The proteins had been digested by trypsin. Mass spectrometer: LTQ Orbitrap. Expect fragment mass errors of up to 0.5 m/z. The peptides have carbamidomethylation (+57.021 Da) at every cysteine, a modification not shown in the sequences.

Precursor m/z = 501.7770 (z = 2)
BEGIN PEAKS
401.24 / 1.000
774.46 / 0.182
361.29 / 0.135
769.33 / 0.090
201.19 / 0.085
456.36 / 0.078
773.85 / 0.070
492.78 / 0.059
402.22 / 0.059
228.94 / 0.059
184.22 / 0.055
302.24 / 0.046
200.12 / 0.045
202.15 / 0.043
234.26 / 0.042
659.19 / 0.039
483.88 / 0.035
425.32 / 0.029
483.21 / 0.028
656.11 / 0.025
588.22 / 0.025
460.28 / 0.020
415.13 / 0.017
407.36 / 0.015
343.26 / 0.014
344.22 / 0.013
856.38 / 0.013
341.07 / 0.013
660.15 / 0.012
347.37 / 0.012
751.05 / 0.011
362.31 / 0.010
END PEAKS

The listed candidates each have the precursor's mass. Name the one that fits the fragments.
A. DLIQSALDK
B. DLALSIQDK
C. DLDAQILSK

Select C (DLDAQILSK).

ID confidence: very strong, 99%
Marked peaks: 774.46: y7; 769.33: b7; 201.19: a2; 492.78: p-H2O++; 228.94: b2; 234.26: y2; 659.19: y6; 656.11: b6; 588.22: y5; 460.28: y4; 415.13: b4; 856.38: b8; 660.15: y6 isotope